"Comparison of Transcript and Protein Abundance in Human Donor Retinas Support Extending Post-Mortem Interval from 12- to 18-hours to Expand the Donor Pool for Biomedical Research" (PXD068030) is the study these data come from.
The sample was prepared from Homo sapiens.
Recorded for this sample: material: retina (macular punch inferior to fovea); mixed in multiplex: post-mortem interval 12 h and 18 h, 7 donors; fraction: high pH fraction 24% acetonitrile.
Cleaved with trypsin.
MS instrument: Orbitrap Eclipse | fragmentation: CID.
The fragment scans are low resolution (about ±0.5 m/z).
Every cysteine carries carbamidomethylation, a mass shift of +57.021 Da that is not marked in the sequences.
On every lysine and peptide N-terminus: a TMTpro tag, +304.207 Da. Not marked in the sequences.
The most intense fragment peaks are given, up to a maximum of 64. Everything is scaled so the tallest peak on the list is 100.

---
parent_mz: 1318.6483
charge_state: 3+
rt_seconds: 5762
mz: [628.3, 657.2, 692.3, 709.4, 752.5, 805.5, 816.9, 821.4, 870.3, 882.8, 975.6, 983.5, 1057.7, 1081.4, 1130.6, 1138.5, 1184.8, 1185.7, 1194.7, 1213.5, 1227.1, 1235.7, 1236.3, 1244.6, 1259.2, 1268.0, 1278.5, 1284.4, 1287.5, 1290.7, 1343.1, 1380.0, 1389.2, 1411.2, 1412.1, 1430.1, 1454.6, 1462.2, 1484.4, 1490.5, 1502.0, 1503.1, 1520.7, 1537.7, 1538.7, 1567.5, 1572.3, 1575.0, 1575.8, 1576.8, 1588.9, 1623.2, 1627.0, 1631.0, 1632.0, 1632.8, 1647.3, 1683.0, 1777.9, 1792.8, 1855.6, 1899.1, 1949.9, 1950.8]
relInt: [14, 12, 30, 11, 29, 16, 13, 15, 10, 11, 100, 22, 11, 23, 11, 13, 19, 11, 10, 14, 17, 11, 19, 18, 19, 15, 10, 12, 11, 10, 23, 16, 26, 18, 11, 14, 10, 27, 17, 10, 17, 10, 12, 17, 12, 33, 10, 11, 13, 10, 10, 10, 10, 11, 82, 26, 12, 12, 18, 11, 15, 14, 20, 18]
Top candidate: KTQQFFDEMADPDLLEESSSLLEPSEM(ox)GR [very high]
Chemical formula: C158[13C]14H271N37[15N]4O60S2; Calculated mass: 3952.9207 Da; Precursor mass error: +0.6 ppm; Explained intensity: 43%; Bond coverage: 11 of 28; Source protein: V-type proton ATPase 116 kDa subunit a 1 (ATP6V0A1, Q93050); Residues: 134-162; Protein's organism: Homo sapiens; Precursor neutral mass: 3952.923 Da; Stretches of unproven order: K1-D7, M9-D11, P12-D13, E17-S19, P24-R29
Ion assignments:
b11++: 975.6
b23++: 1632.0
b22++: 1567.5
y6: 692.3
b7++: 752.5
b8: 1632.8
b13++: 1081.4
b11: 1949.9
b16++: 1259.2
b19++: 1411.2
b11 M+1: 1950.8
y7: 821.4
b14++: 1138.5
b8++: 816.9
y16: 1792.8
a1: 709.4
b20++: 1454.6
b15++: 1194.7